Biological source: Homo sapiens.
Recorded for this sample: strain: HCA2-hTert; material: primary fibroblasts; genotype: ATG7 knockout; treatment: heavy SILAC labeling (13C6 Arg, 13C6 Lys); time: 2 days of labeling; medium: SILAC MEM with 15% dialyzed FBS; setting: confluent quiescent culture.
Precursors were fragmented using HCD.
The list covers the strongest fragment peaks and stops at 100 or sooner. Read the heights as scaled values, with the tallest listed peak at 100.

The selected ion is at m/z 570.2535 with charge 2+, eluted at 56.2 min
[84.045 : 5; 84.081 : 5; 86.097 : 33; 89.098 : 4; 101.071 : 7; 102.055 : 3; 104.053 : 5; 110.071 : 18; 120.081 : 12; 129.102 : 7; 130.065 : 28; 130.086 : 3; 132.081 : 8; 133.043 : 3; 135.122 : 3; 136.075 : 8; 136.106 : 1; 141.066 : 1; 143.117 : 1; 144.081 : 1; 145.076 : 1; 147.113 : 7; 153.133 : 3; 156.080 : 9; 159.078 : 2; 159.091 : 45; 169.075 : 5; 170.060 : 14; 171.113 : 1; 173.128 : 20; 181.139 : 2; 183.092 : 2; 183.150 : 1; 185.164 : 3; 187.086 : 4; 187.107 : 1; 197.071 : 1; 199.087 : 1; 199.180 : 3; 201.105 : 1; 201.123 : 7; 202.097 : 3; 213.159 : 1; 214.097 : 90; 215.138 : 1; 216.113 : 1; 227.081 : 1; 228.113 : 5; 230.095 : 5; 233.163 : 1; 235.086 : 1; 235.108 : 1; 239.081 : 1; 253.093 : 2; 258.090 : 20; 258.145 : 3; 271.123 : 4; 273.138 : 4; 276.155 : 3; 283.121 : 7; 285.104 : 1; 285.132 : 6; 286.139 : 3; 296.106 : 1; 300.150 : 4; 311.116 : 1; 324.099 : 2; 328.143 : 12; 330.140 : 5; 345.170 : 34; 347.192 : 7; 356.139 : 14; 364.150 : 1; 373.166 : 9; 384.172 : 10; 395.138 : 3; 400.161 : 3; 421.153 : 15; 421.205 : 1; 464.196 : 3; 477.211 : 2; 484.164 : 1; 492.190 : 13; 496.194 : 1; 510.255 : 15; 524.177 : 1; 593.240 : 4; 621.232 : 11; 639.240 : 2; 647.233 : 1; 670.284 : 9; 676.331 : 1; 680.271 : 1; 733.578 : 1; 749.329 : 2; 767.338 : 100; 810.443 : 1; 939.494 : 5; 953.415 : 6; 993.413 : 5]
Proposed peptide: WWPC[Carbamidomethyl]YAEK (0.99)
Modifications: carbamidomethylation on C4; Molecular formula: C55H70N12O13S; Precursor error: +1.6 ppm; Organism: Homo sapiens; Residues whose order the peaks leave open: none
Assigned peaks: [(84.045, "E-18 immonium"), (84.081, "K-17 immonium"), (102.055, "E immonium"), (129.102, "y1-18"), (130.086, "y1-17"), (133.043, "C(cam) immonium"), (136.075, "Y immonium"), (147.113, "y1"), (159.091, "W immonium"), (258.145, "y2-18"), (276.155, "y2"), (345.170, "a2"), (347.192, "y3"), (364.150, "internal YAE"), (373.166, "b2"), (384.172, "y6^2"), (395.138, "internal C[Carbamidomethyl]YA"), (421.153, "internal PC[Carbamidomethyl]Y"), (477.211, "y7^2"), (492.190, "internal PC[Carbamidomethyl]YA"), (510.255, "y4"), (524.177, "internal C[Carbamidomethyl]YAE"), (621.232, "internal PC[Carbamidomethyl]YAE"), (670.284, "y5"), (749.329, "y6-18"), (767.338, "y6"), (953.415, "y7")]